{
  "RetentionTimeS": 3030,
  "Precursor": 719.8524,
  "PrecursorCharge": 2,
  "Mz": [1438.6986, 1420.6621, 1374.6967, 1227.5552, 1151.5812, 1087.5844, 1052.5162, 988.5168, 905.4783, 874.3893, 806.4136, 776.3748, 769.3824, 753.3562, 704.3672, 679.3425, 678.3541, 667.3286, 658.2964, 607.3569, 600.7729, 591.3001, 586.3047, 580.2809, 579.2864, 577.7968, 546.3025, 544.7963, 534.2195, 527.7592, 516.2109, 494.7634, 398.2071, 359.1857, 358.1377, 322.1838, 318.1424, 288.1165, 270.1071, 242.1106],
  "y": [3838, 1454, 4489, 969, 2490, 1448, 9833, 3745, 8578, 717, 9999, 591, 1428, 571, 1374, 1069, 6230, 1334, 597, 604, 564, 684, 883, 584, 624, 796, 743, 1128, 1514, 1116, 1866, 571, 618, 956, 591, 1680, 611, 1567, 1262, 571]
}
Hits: {"ASEVM(ox)VQNLEFR": "confident, 99%"}
Mods: oxidation on M5
Elemental formula: C61H99N17O21S
Explained intensity: 68%
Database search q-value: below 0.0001
From protein: Laminin subunit gamma-2 (lamc2, A0A6P6JPU8)
Peak identities: 270.11 -> b3-H2O, 288.12 -> b3, 322.18 -> y2, 516.21 -> b5-H2O, 534.22 -> b5, 546.30 -> y4-H2O, 678.35 -> y5, 806.41 -> y6, 905.48 -> y7, 988.52 -> y8-CH4SO, 1052.52 -> y8, 1087.58 -> y9-CH4SO, 1151.58 -> y9, 1438.70 -> parent

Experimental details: The proteins had been digested by trypsin. Measured on timsTOF Pro.